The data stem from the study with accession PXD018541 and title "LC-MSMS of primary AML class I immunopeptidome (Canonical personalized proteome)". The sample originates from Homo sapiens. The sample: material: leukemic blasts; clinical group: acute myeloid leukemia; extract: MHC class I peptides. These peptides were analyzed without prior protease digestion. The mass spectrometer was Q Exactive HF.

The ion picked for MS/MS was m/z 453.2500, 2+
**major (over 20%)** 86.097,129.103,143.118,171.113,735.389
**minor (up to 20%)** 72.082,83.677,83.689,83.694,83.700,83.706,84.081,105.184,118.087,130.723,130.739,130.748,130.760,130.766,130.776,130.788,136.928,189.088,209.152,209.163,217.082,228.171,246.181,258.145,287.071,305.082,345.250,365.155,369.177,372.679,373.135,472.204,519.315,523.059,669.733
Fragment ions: y1 +V 118.087; y2 +K 246.181; y3 +V 345.250; y5 +SS 519.315; y7 +SE 735.389; b2 +GL 171.113; b3 +S 258.145; y2-H2O 228.171; b4-H2O 369.177; a2 143.118; int. SE-CO 189.088; int. SE 217.082; V immonium 72.082; K-NH3 immonium 84.081; L/I immonium 86.097
Call: GLSESSVKV, probability 99%
Molecular formula: C38H68N10O15
Monoisotopic mass: 904.4866 Da
Precursor mass error: -1.2 ppm
Share of listed intensity explained: 62%
Bonds covered: 6 of 8
Protein: Armadillo repeat-containing protein 8 (ARMC8, Q8IUR7)
Organism: Homo sapiens
Order not shown by the fragments: G1-L2